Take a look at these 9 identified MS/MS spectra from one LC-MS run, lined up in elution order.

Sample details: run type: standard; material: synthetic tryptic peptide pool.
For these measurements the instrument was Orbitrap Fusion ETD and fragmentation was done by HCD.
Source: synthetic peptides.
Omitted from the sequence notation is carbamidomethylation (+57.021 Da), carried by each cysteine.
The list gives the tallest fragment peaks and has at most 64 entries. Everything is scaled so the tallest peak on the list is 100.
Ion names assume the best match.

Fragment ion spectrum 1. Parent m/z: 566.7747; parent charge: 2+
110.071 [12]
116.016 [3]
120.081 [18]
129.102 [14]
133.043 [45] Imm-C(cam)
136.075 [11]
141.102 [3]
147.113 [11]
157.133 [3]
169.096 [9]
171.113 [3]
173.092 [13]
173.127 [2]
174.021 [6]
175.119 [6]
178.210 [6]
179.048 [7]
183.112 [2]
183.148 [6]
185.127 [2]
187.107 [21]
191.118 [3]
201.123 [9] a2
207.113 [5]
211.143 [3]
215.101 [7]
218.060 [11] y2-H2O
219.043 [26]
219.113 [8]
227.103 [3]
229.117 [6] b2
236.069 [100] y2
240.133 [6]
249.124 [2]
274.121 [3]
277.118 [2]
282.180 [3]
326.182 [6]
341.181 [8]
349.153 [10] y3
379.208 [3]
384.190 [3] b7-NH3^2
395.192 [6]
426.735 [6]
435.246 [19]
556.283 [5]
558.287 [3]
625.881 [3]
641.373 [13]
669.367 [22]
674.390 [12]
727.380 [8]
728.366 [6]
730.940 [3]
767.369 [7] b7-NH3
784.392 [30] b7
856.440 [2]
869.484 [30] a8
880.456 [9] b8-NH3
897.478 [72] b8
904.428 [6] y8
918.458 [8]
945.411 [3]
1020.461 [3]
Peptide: LDLRDNGLCG - strong
Elemental formula: C45H77N15O17S; Cleavages seen: 3 of 9; Termini: one end was not made by the enzyme

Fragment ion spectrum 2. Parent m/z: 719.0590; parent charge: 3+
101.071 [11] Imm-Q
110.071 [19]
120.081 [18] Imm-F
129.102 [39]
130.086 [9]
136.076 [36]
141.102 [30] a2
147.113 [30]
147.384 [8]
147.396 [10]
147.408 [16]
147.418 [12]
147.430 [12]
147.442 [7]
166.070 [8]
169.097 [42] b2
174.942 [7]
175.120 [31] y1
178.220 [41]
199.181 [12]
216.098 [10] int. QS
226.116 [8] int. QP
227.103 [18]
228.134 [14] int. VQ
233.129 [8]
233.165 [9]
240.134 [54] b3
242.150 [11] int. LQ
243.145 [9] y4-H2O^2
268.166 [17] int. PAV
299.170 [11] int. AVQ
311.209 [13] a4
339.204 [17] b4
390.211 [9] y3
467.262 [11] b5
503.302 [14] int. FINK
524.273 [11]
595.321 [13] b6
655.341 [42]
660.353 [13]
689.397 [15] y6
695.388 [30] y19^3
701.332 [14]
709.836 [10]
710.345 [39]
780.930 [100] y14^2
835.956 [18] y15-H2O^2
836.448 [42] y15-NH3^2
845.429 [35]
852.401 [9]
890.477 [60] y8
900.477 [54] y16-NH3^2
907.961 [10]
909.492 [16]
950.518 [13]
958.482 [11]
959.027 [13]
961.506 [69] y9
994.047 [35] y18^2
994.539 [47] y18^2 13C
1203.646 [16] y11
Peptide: APAVQQPFINKASNSVLQSR - very strong
Elemental formula: C94H155N29O29; Cleavages seen: 12 of 19; Termini: one end was not made by the enzyme

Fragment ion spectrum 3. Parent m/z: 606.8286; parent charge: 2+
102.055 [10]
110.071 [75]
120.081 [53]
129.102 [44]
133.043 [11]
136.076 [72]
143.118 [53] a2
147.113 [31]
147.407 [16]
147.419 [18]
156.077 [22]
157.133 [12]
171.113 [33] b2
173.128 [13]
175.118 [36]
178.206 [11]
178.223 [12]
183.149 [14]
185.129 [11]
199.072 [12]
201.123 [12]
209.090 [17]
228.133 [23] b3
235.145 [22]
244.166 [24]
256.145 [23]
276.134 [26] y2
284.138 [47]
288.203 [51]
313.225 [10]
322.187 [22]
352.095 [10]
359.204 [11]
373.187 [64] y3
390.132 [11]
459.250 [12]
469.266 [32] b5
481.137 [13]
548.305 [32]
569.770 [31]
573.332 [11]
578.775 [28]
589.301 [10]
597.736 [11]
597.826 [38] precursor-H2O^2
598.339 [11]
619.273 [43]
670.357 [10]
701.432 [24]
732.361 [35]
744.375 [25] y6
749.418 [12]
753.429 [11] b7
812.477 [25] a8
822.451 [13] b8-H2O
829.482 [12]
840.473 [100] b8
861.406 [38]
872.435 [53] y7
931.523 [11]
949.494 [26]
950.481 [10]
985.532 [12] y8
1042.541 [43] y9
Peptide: GLGLQRQSPWA - very strong
Elemental formula: C54H85N17O15; Cleavages seen: 7 of 10; Termini: one end was not made by the enzyme

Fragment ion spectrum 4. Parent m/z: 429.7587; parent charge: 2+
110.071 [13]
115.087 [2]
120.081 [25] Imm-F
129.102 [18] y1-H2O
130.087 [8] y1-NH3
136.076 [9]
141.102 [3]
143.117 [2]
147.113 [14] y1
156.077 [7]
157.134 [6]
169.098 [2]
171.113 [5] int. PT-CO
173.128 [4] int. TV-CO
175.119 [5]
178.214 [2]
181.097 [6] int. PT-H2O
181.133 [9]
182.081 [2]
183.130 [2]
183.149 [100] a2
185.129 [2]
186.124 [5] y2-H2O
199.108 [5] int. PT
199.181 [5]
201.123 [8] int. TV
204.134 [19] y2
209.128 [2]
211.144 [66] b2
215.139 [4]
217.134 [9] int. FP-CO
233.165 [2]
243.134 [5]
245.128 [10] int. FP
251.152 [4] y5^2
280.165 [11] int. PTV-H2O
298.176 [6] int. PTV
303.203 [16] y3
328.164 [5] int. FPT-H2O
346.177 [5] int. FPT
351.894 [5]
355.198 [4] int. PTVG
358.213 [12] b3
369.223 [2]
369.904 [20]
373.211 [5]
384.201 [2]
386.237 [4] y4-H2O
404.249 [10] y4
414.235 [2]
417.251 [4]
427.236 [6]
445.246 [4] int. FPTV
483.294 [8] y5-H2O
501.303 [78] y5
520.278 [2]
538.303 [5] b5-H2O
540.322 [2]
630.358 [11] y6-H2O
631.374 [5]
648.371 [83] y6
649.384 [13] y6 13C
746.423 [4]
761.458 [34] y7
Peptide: PLFPTVGK - very strong
Elemental formula: C42H67N9O10; Cleavages seen: 7 of 7; Termini: one end was not made by the enzyme

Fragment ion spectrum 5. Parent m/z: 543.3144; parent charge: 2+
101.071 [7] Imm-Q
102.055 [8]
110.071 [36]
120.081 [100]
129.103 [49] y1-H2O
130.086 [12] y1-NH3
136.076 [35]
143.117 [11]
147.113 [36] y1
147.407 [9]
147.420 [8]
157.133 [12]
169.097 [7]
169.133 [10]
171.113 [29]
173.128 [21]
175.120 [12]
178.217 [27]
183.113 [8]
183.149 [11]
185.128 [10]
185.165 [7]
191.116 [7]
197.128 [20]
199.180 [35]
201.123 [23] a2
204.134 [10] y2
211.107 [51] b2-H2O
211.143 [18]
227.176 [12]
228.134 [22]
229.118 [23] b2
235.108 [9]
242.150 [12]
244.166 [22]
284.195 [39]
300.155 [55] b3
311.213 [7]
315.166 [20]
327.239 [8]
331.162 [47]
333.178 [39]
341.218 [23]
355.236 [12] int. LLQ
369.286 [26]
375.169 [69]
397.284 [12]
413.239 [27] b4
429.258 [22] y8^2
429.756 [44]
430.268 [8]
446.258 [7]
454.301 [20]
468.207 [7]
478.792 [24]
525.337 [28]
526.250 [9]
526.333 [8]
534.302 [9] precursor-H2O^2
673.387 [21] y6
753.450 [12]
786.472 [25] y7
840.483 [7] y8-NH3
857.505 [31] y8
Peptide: DLALLQLDGK - strong
Elemental formula: C48H84N12O16; Cleavages seen: 5 of 9

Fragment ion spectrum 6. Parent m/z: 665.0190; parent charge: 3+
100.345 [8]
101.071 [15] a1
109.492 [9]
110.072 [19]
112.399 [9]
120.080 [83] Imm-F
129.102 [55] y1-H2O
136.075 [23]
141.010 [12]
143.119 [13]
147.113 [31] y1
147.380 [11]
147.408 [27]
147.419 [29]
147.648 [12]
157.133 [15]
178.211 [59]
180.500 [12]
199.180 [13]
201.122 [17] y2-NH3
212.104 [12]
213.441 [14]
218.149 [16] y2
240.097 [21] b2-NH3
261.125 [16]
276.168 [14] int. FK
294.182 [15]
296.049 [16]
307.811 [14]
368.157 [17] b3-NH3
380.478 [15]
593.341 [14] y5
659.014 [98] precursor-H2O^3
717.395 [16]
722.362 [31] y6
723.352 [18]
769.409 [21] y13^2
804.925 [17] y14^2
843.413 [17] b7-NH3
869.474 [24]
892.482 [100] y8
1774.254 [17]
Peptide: QQQAFKELQGLEDFIAK - strong
Elemental formula: C90H141N23O28; Cleavages seen: 7 of 16; Termini: one end was not made by the enzyme

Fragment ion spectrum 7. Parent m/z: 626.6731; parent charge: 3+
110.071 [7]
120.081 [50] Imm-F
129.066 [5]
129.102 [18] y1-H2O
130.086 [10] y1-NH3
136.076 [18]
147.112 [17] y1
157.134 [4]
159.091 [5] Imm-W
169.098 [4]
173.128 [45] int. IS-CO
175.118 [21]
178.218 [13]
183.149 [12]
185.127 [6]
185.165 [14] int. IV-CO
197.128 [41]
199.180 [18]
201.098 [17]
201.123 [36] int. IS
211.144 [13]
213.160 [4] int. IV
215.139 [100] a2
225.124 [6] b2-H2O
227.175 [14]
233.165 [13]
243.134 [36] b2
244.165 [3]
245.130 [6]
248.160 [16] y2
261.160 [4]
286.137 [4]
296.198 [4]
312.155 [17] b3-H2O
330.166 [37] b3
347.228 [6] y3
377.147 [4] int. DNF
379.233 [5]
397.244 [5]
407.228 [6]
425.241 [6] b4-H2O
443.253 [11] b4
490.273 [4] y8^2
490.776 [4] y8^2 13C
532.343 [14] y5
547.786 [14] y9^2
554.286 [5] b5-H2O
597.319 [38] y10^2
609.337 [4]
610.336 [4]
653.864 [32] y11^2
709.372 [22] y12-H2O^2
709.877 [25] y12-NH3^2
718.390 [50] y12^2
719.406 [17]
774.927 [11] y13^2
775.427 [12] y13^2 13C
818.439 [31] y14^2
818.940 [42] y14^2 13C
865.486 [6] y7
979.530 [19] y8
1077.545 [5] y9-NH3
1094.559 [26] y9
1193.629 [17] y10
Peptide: EISLEIVDNFWGKVTK - very strong
Elemental formula: C87H136N20O26; Cleavages seen: 12 of 15; Termini: one end was not made by the enzyme

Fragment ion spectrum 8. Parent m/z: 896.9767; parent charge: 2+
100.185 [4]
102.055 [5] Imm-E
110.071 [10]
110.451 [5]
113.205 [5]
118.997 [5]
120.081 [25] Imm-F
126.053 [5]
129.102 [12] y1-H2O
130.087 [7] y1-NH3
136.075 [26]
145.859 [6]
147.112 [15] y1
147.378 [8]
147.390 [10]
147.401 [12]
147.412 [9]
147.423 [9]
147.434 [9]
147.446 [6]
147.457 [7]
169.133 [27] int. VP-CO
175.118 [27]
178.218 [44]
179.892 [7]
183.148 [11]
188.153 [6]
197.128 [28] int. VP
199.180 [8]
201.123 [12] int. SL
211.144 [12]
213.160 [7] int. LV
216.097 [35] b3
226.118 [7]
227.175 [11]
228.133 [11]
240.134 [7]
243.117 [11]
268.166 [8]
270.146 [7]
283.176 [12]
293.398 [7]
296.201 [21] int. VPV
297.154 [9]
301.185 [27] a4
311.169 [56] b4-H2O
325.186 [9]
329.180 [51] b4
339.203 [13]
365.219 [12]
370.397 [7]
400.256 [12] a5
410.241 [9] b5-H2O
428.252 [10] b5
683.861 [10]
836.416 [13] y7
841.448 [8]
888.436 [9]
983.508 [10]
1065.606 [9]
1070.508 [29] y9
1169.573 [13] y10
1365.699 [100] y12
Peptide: GASLVPVVSFGENELFK - very strong
Elemental formula: C83H129N19O25; Cleavages seen: 7 of 16; Termini: one end was not made by the enzyme

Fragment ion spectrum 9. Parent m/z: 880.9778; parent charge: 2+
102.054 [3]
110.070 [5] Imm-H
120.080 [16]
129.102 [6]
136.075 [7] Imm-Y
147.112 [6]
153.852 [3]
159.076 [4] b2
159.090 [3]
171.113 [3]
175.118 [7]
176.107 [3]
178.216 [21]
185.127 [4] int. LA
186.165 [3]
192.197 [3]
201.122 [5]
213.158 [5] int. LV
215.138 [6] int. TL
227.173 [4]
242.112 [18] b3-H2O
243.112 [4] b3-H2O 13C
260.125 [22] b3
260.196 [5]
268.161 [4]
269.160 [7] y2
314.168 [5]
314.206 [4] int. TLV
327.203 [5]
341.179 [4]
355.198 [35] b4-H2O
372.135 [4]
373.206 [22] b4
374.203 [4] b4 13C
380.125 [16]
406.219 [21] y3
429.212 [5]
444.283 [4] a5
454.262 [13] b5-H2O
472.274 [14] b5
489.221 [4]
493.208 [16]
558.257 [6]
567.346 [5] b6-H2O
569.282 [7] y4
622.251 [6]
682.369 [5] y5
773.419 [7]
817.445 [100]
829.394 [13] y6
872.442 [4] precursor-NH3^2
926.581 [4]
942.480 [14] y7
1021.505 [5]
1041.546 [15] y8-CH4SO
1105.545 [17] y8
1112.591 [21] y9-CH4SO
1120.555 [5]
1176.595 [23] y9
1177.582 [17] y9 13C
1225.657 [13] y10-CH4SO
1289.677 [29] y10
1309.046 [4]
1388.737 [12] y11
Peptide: SATLVLAYLM(ox)LYHHL - very strong
Elemental formula: C83H129N19O21S; Cleavages seen: 12 of 14; Termini: one end was not made by the enzyme